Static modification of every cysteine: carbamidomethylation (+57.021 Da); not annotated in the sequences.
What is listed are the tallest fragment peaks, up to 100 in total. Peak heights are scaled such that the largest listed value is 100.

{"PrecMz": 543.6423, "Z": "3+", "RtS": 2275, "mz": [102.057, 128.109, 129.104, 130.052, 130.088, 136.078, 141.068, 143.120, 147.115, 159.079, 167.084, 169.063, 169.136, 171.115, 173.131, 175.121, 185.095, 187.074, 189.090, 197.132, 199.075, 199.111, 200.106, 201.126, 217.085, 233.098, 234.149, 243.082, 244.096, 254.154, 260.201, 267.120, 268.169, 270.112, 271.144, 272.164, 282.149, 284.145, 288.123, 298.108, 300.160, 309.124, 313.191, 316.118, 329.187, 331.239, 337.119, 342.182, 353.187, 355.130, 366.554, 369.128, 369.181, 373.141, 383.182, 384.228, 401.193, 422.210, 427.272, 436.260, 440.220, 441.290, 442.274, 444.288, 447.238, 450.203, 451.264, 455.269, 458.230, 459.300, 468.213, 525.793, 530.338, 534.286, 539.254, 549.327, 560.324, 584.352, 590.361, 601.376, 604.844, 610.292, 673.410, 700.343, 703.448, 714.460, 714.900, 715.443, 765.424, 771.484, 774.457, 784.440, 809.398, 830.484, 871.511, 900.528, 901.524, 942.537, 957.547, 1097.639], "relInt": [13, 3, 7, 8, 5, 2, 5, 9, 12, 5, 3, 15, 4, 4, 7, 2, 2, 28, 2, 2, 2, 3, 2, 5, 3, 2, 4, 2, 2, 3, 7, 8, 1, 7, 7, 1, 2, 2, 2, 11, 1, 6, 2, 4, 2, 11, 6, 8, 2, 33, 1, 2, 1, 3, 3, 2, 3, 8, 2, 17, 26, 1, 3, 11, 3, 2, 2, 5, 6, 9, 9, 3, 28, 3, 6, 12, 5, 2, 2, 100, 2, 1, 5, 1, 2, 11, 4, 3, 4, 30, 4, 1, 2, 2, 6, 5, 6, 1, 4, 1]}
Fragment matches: 147.115 = y1, 234.149 = y2, 444.288 = y4, 942.537 = y9, 714.900 = y14²⁺, 765.424 = y15²⁺, 201.126 = b2, 129.104 = y1-H2O, 130.088 = y1-NH3, 173.131 = a2, 102.057 = Imm-E
Sequence: VTGSDKVEVNGVPLSK
Match confidence: 90%
Molecular formula: C70H121N19O25; Calculated mass: 1627.8781 Da; Cleavages seen: 6 of 15; Protein match: Pseudouridine synthase (rluB, A0A1D2LJ05); Protein positions: 42-57; Neutral mass: 1627.905 Da
Further peaks fit a co-eluting peptide: EGEGIAAQALK (2+), giving 187.074 = b2, 260.201 = y2, 316.118 = b3, 331.239 = y3, 373.141 = b4, 459.300 = y4, 530.338 = y5, 601.376 = y6, 714.460 = y7, 771.484 = y8, 900.528 = y9, 957.547 = y10

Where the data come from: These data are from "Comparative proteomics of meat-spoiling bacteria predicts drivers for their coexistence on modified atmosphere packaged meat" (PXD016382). Sample conditions: material: bacterial cells; medium: meat simulation medium; time: exponential growth phase. The proteins had been digested by trypsin. Peptides were fragmented with HCD and the spectra were recorded on Q Exactive HF-X.